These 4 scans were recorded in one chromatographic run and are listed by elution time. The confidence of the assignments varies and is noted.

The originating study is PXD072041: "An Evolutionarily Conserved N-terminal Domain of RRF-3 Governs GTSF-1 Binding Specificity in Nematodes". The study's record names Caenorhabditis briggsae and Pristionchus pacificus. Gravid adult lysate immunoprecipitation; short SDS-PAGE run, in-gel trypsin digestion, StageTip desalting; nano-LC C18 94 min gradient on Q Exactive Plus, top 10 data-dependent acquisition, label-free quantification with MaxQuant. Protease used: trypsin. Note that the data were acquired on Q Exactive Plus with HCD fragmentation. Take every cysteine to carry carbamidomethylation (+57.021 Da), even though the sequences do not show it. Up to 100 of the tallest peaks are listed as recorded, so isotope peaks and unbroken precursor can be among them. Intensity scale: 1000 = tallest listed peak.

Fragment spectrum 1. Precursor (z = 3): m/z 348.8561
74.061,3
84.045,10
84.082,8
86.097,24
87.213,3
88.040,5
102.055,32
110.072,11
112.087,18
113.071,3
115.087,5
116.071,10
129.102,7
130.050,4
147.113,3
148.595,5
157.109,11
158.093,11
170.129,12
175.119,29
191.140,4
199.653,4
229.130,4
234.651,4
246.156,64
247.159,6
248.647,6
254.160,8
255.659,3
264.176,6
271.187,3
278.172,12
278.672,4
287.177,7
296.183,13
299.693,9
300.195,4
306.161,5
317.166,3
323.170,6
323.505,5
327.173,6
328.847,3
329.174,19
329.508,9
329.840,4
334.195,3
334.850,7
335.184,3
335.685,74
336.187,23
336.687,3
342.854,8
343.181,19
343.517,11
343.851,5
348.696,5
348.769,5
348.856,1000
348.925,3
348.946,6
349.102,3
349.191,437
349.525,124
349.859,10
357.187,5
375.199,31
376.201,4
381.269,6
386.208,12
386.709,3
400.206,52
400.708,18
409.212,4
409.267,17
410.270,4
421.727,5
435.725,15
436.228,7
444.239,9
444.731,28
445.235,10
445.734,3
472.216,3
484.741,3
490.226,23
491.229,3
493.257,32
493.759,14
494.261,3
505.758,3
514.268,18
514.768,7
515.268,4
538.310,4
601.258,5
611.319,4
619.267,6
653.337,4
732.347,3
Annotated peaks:
175.119  y1
375.199  y3
490.226  y4
619.267  y5
732.347  y6
444.731  y7++
157.109  b2++
278.172  b4++
335.685  b5++
435.725  b7++
158.093  y1-NH3
357.187  y3-H2O
472.216  y4-H2O
601.258  y5-H2O
296.183  b2-NH3
148.595  b2-NH3++
409.267  b3-NH3
538.310  b4-NH3
653.337  b5-NH3
327.173  b5-NH3++
342.854  prec-H2O+++
343.181  prec-NH3+++
348.856  prec+++
84.045  E-H2O immonium
86.097  L/I immonium
88.040  D immonium
102.055  E immonium
112.087  R-NH3 immonium
278.672  b4++ M+1
336.187  b5++ M+1
336.687  b5++ M+2
343.517  prec-NH3+++ M+1
343.851  prec-NH3+++ M+2
376.201  y3 M+1
410.270  b3-NH3 M+1
436.228  b7++ M+1
445.235  y7++ M+1
445.734  y7++ M+2
491.229  y4 M+1
Call: RRLEDAER 0.70; alternatively RRLEDEAR 0.20
Measured neutral mass: 1043.546 Da

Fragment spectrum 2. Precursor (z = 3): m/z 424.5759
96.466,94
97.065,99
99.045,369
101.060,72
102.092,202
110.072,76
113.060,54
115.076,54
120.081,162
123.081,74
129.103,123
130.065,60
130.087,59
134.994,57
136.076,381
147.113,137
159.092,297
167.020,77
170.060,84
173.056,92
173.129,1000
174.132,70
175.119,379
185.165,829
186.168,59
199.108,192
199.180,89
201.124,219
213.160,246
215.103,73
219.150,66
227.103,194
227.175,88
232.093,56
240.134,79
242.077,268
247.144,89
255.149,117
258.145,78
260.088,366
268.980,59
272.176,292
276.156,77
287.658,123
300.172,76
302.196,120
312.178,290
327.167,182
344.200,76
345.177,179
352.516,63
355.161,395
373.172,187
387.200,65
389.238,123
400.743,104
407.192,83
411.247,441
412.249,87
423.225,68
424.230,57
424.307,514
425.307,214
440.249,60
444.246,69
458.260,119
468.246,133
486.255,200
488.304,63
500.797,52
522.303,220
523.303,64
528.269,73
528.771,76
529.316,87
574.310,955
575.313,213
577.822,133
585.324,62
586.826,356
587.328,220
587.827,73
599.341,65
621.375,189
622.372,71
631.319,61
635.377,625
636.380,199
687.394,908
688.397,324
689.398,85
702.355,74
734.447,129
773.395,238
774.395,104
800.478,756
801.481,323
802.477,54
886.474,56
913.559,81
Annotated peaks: no ion series assigned
Call: no reliable match
Measured neutral mass: 1270.706 Da

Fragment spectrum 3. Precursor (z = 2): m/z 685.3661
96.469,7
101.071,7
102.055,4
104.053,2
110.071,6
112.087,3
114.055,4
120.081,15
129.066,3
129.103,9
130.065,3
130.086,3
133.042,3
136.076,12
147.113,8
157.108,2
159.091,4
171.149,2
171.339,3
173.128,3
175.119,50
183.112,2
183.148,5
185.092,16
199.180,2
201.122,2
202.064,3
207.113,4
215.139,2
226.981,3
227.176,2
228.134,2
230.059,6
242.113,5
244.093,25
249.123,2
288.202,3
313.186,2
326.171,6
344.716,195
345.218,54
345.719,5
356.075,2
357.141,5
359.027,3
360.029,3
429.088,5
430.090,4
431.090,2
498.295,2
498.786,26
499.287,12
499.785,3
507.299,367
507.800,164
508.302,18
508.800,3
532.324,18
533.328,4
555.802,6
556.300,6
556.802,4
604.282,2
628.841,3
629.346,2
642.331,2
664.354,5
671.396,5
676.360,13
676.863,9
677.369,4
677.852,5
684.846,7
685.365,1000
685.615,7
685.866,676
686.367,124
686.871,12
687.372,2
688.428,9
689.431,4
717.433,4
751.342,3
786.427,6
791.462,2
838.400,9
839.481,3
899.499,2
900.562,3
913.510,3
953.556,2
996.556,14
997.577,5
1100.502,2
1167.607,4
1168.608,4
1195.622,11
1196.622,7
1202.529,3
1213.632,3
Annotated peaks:
175.119  y1
288.202  y2
532.324  y4
688.428  y5
507.299  y8++
628.841  y11++
114.055  b1
185.092  b2
242.113  b3
357.141  b4
838.400  b8
1195.622  b11
157.108  y1-H2O
671.396  y5-NH3
786.427  y6-NH3
996.556  y8-NH3
498.295  y8-H2O++
498.786  y8-NH3++
555.802  y9-H2O++
556.300  y9-NH3++
676.360  prec-H2O++
685.365  prec++
101.071  internal-AG-CO
129.066  internal-AG
244.093  internal-AGD
326.171  internal-DPI
112.087  R-NH3 immonium
120.081  F immonium
499.287  y8-NH3++ M+1
499.785  y8-NH3++ M+2
507.800  y8++ M+1
508.302  y8++ M+2
508.800  y8++ M+3
533.328  y4 M+1
556.802  y9-NH3++ M+1
629.346  y11++ M+1
676.863  prec-H2O++ M+1
677.369  prec-H2O++ M+2
685.866  prec++ M+1
686.367  prec++ M+2
686.871  prec++ M+3
689.431  y5 M+1
1196.622  b11 M+1
Call: [Acetyl]-AAGDPIDRPFLR 0.98
Mods: acetylation on the N-terminus; Calculated monoisotopic mass: 1368.7150 Da; Matched intensity: 85%; Cleavages seen: 8 of 11; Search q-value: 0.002; Measured neutral mass: 1368.718 Da

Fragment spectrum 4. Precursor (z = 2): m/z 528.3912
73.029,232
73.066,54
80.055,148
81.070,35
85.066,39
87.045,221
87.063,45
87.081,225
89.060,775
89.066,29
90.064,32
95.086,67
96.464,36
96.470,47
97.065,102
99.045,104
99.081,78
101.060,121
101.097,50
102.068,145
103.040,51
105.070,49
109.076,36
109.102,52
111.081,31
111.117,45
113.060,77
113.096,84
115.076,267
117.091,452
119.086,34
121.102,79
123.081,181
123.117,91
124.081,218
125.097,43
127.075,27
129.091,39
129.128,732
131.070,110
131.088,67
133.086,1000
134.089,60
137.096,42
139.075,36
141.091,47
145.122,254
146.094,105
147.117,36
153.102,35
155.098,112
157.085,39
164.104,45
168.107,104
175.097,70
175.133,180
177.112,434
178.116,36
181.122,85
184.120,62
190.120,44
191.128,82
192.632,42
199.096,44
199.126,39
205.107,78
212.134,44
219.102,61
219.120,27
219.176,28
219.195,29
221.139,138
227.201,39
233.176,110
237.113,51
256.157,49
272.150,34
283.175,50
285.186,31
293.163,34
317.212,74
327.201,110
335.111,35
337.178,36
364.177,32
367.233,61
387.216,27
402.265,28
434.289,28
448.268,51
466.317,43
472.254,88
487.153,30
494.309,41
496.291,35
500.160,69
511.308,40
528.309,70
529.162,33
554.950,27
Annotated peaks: no ion series assigned
Call: no peptide assigned
Measured neutral mass: 1054.768 Da